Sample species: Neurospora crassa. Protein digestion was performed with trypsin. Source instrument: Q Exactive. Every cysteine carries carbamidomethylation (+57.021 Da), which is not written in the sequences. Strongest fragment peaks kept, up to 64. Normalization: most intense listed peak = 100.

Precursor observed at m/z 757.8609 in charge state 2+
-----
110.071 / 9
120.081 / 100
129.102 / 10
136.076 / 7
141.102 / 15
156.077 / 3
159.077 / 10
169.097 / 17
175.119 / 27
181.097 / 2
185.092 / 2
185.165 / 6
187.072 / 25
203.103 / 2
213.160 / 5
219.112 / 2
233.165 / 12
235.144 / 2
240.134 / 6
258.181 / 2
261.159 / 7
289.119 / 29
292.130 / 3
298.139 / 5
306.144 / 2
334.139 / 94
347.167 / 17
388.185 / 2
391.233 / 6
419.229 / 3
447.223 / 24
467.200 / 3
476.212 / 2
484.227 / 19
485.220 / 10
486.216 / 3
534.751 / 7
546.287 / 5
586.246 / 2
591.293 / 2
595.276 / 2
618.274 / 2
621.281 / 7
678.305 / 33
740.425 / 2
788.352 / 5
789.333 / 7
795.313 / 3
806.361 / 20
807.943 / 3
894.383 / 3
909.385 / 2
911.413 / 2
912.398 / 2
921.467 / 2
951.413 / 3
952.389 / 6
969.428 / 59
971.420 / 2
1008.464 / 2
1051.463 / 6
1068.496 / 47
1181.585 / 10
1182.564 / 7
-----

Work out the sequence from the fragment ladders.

Precursor (2+) at m/z 757.8609: neutral mass 1513.707 Da.

The y series is read from the C-terminus and starts from water plus a proton (19.018):
y1 175.119: +156.101 = R
y3 347.167: +172.048 = a gap that could be D + G
y4 484.227: +137.060 = H
y5 621.281: +137.054 = H
y6 678.305: +57.024 = G
y7 806.361: +128.056 = Q
y8 969.428: +163.067 = Y
y9 1068.496: +99.068 = V
y10 1181.585: +113.089 = L/I
Mass difference, last y ion to MH+: 333.13 = a gap that could be F + W, or M(+15.99) + W

With a proton (1.007) as the starting point, the b ladder from the N-terminus reads:
b? 187.072: +186.065 = a gap that could be W, or A + D, or E + G
b? 334.139: +147.067 = F
b? 447.223: +113.084 = L/I
b? 546.287: +99.064 = V

Partial sequence: [186.065]FLVYQGHH[172.048]R. Each L may be isoleucine.

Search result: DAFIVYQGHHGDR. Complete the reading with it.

186.065: DA, 186.064 by calculation
172.048: GD, 172.048 by calculation
The peptide's calculated mass is 1513.706 Da.

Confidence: 99%
Fragment annotation: 110.07 is H immonium; 120.08 is F immonium; 136.08 is Y immonium; 159.08 is a2; 175.12 is y1; 185.17 is internal IV-CO; 187.07 is b2; 213.16 is internal IV; 219.11 is internal AF; 233.17 is internal FI-CO; 261.16 is internal FI; 292.13 is internal YQ; 306.14 is a3; 334.14 is b3; 347.17 is y3; 419.23 is a4; 447.22 is b4; 467.20 is y4-NH3; 476.21 is y8-H2O^2; 484.23 is y4; 485.22 is y8^2; 534.75 is y9^2; 546.29 is b5; 591.29 is y10^2; 621.28 is y5; 678.31 is y6; 788.35 is y7-H2O; 789.33 is y7-NH3; 806.36 is y7; 951.41 is y8-H2O; 969.43 is y8; 1051.46 is y9-NH3; 1068.50 is y9; 1181.59 is y10